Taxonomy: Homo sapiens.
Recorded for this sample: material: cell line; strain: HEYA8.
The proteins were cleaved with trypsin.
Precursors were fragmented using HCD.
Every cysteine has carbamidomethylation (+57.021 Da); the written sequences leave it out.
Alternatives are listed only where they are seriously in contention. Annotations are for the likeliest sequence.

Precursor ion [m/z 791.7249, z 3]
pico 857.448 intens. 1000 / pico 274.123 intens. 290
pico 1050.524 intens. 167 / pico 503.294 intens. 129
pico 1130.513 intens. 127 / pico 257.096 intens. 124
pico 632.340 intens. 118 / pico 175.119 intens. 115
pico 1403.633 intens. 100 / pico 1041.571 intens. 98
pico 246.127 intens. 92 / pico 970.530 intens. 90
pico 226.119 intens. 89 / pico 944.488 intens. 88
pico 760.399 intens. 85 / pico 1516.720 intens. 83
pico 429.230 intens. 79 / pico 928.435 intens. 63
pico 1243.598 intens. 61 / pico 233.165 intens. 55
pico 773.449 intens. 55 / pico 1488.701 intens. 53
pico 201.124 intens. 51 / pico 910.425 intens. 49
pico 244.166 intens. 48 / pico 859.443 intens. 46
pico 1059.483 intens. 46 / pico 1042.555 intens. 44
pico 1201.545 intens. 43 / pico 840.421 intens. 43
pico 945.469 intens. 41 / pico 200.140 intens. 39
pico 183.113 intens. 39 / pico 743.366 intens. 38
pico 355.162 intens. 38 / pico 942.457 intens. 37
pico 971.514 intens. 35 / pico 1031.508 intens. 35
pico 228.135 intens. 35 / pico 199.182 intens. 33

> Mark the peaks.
[(175.119, "y1 +R"), (503.294, "y5"), (632.340, "y6 +E"), (760.399, "y7 +Q"), (857.448, "y8 +P"), (429.230, "y8^2"), (970.530, "y9 +L"), (1041.571, "y10 +A"), (944.488, "y17^2"), (1050.524, "y19^2 +PD"), (274.123, "b2 +LC"), (1201.545, "b10"), (1403.633, "b12 +MA"), (1516.720, "b13 +L"), (743.366, "y7-NH3"), (840.421, "y8-NH3"), (246.127, "a2"), (183.113, "internal SL-H2O"), (201.124, "internal SL"), (226.119, "internal PQ"), (355.162, "internal PQE")]

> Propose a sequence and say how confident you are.
- LCPDTRVEETMALPQEGSLAR: near certain